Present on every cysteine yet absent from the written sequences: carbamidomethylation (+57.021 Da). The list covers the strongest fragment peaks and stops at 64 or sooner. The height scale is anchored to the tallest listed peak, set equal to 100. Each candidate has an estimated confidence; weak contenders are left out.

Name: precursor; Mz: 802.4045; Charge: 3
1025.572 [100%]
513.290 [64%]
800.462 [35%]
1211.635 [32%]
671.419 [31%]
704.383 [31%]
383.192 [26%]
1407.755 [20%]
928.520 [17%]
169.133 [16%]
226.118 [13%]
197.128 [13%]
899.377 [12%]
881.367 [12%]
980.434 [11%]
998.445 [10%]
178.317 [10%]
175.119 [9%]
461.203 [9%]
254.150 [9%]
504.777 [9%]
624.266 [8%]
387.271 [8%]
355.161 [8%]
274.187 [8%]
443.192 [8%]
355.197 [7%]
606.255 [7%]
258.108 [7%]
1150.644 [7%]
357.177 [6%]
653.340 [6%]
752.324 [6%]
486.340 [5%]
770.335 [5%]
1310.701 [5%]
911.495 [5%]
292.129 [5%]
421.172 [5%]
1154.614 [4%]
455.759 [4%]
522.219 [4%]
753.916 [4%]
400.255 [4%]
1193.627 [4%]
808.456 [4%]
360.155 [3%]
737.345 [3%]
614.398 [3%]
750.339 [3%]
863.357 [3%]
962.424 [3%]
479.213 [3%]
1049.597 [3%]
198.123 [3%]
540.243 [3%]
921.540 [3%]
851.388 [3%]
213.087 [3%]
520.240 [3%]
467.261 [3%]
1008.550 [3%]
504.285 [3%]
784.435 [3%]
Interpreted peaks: nothing assigned
Plausible peptides: no confident match

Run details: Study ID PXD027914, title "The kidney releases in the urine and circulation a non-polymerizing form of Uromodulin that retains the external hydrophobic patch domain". Conditions of this sample: organism: Homo sapiens; method: Orbitrap Fusion Lumos, trypsin digest, EThcD. Digestion protease: trypsin. Tandem mass spectra were obtained by HCD.